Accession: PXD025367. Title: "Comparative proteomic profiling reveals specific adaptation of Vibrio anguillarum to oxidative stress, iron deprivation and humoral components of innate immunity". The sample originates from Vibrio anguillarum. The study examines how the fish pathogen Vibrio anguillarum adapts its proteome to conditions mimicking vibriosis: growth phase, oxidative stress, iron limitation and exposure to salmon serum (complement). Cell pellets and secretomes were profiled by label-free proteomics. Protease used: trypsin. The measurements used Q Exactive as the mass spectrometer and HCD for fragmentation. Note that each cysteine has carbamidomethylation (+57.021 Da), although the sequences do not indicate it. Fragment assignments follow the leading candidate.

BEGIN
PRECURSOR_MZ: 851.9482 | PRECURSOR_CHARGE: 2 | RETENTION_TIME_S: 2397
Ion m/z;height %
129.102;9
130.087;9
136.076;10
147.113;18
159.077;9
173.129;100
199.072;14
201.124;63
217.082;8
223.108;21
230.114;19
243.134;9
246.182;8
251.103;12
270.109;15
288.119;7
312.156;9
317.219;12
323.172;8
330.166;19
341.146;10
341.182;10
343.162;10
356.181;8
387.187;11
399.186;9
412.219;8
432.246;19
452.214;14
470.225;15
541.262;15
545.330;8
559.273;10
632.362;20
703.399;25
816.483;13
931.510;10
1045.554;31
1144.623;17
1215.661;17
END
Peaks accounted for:
147.113 → y1+
246.182 → y2+
317.219 → y3+
432.246 → y4+
545.330 → y5+
632.362 → y6+
703.399 → y7+
816.483 → y8+
931.510 → y9+
1045.554 → y10+
1144.623 → y11+
1215.661 → y12+
201.124 → b2+
330.166 → b3+
559.273 → b6+
129.102 → y1-H2O+
130.087 → y1-NH3+
312.156 → b3-H2O+
399.186 → b4-H2O+
470.225 → b5-H2O+
541.262 → b6-H2O+
173.129 → a2+
159.077 → internal SA
199.072 → internal ES-H2O
217.082 → internal ES
230.114 → internal SAA
243.134 → internal LE
270.109 → internal ESA-H2O
288.119 → internal ESA
343.162 → internal NDI
387.187 → internal DIAS
Proposed peptide: SLESAAVNDIASLDAVK (confidence 0.99)
Modified residues: none
Chemical formula: C72H123N19O28
Theoretical neutral mass: 1701.8785 Da
Mass error: +2.0 ppm
Share of listed intensity explained: 85%
Bond coverage: 14 of 16
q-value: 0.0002
Source protein: Malonyl CoA-acyl carrier protein transacylase (fabD, A0A1Q1KLJ5)
Organism: Vibrio anguillarum